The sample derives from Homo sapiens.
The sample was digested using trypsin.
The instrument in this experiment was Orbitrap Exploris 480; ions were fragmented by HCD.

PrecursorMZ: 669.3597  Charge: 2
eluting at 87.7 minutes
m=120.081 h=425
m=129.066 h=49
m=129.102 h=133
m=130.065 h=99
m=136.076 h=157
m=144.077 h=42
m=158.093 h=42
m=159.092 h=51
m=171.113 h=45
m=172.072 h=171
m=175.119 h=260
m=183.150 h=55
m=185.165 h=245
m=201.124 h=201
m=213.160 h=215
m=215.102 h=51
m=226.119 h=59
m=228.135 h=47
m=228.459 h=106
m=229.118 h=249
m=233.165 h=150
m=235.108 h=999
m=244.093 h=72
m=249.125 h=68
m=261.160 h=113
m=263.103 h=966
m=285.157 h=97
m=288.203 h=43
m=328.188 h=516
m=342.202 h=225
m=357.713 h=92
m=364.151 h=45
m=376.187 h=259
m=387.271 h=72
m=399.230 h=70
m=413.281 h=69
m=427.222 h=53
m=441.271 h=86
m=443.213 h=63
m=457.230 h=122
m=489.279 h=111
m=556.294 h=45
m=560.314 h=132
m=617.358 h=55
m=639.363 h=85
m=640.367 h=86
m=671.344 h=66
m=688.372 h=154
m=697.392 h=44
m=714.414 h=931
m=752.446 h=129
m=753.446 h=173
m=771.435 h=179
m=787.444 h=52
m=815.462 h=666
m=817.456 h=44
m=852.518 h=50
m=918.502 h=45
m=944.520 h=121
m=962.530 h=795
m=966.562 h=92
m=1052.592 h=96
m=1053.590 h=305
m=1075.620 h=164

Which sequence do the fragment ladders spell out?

The precursor's neutral mass is 1336.705 Da, given m/z 669.3597 and charge 2+.

y series | from C-terminus | start H2O + H+ (19.018):
y1 175.119: +156.101 = R
y2 288.203: +113.084 = L/I
y3 387.271: +99.068 = V
y5 617.358: +230.087 = maybe E + T; order not shown
y6 714.414: +97.056 = P
y7 815.462: +101.048 = T
y8 962.530: +147.068 = F
y9 1075.620: +113.090 = L/I
Beyond the last y ion, up to the whole peptide (MH+): 262.09 = maybe D + F, or M + M; order not shown

b ions: N-terminus first, starting mass one proton (1.007):
b2 263.103: +262.096 = maybe D + F, or M + M; order not shown
b3 376.187: +113.084 = L/I

These steps get as far as [gap 262.096]LFTP[gap 230.087]VLR, leaving the gaps open. L = Leu or Ile.

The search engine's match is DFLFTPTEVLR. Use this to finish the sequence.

Gap 262.096 -> DF (262.095)
Gap 230.087 -> TE (230.090)
Total: 1336.703 Da calculated, 1336.705 Da from the precursor.

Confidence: confident, 99%
Ions assigned: 120.081 (F immonium), 158.093 (y1-NH3), 175.119 (y1), 185.165 (internal-VL-CO), 201.124 (internal-EV-CO), 213.160 (internal-VL), 229.118 (internal-EV), 233.165 (internal-FL-CO), 235.108 (a2), 249.125 (internal-FT), 261.160 (internal-FL), 263.103 (b2), 288.203 (y2), 342.202 (internal-EVL), 357.713 (y6++), 376.187 (b3), 387.271 (y3), 399.230 (y7-H2O++), 427.222 (internal-PTEV), 617.358 (y5), 697.392 (y6-NH3), 714.414 (y6), 815.462 (y7), 944.520 (y8-H2O), 962.530 (y8), 1075.620 (y9)
Probable co-eluting peptide: NGLSNVLFFGLR (2+), giving 172.072 (b2), 285.157 (b3), 639.363 (y5), 752.446 (y6), 1052.592 (y9)